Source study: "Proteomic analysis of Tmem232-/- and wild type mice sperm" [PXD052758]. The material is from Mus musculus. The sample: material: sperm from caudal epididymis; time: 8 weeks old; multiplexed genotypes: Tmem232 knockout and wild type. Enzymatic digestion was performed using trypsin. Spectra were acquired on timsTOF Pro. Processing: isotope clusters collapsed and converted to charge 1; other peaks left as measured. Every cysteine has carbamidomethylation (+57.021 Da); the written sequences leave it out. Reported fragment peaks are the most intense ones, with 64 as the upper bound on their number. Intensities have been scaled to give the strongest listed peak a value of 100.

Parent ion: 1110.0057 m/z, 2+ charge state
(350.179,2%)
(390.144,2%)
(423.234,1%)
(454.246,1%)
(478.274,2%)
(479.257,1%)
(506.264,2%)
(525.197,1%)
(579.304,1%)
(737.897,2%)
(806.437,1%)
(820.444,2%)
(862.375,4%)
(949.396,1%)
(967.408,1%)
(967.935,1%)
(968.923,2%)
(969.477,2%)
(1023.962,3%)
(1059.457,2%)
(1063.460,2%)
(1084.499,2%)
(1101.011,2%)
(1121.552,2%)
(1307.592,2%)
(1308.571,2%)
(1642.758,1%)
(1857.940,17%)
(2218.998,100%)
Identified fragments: y7 (862.375) | y10 (1063.460) | y12 (1307.592) | y18++ (967.408) | y19++ (1023.962) | b4 (423.234) | b17 (1642.758) | b5-H2O (506.264) | prec-H2O++ (1101.011) | prec (2218.998)
Assignment: TAIHTAAMDMLGGSGVENQCR
ID confidence: fairly confident
Share of listed intensity explained: 71%
Neutral mass: 2217.997 Da